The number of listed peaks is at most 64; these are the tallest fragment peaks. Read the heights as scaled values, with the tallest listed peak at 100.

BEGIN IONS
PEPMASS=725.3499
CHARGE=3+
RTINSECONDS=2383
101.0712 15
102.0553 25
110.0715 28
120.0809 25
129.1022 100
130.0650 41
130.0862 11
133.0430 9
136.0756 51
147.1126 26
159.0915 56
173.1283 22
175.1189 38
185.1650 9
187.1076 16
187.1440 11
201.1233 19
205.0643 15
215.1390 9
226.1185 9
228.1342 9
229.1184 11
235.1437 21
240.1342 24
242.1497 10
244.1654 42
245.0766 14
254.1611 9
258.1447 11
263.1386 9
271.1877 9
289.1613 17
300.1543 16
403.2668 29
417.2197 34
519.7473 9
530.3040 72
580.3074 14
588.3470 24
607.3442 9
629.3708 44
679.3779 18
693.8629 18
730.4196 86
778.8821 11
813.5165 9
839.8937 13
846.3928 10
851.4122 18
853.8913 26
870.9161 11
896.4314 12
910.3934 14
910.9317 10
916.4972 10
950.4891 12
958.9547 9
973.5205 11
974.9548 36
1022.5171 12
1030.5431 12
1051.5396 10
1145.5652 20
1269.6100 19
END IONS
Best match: EKASW(ox)SSLSMDEKVELYR
Posterior probability: 35%
Assigned peaks:
102.06	a1
136.08	Imm-Y
159.09	Imm-W
175.12	y1
240.13	b2-H2O
258.14	b2
580.31	y4
679.38	y5
778.88	y13(2+)
870.92	y14-H2O(2+)
958.95	y16(2+)
1051.54	y8
1269.61	y10

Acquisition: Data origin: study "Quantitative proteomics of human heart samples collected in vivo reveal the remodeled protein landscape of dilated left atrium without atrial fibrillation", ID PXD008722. The biological material was derived from Homo sapiens. Sample conditions: material: right atrium biopsy; clinical group: mitral valve regurgitation; fraction: 11. The enzyme used for digestion was trypsin. The mass spectrometer used was Q Exactive, with HCD as the fragmentation method.